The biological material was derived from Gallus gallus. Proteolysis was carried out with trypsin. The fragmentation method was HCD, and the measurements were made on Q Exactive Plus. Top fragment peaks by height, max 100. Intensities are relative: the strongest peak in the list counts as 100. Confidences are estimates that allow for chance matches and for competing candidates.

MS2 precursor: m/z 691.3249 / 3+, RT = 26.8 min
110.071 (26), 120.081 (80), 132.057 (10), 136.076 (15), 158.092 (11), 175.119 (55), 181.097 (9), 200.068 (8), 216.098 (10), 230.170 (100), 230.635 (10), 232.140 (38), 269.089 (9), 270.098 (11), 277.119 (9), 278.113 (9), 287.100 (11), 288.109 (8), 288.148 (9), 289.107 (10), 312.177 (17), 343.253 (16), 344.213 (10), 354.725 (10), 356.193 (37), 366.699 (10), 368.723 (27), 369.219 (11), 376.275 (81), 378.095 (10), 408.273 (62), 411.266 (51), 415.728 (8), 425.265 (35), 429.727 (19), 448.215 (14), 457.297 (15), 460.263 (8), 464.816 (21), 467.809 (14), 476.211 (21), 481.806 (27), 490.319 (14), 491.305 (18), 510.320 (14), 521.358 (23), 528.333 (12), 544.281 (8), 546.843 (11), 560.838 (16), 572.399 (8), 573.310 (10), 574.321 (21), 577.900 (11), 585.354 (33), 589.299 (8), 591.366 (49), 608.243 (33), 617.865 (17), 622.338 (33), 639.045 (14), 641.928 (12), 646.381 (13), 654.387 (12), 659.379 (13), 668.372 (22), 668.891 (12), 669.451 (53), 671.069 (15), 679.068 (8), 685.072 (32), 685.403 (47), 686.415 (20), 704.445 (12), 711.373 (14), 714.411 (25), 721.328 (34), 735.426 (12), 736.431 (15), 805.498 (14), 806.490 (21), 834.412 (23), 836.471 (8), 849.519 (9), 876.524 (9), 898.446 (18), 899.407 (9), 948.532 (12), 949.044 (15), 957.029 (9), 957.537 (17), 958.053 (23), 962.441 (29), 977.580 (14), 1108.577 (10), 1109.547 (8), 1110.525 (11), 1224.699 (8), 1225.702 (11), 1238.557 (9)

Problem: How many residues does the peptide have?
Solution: It has 15 residues.

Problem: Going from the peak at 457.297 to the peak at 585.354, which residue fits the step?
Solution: Measured gap 128.057 versus residue mass 128.059: a match to glutamine (Q).

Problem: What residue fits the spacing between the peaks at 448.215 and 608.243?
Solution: The observed gap, 160.028, agrees with the residue mass of cysteine (C) with carbamidomethylation, 160.031.

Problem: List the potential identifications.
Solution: (tmt)-NLQM(ox)DDFELLC(cam)TDGR [0.99]

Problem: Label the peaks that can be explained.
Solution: y1 +R (175.119), y2 +G (232.140), y4 +TD (448.215), y5 +C(cam) (608.243), y6 +L (721.328), y7 +L (834.412), y9 +FE (1110.525), b1 +(tmt)-N (344.213), b2 +L (457.297), b3 +Q (585.354), b6 +M(ox)DD (962.441), b8 +FE (1238.557), y1-NH3 (158.092), y4-NH3^2 (216.098), b6-CH4SO (898.446), M(ox)DD internal (378.095), imm F (120.081), cleaved tag (230.170)

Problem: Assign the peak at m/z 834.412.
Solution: At m/z 834.412: y7, corresponding to the last 7 residues (LLCTDGR), charge 1+.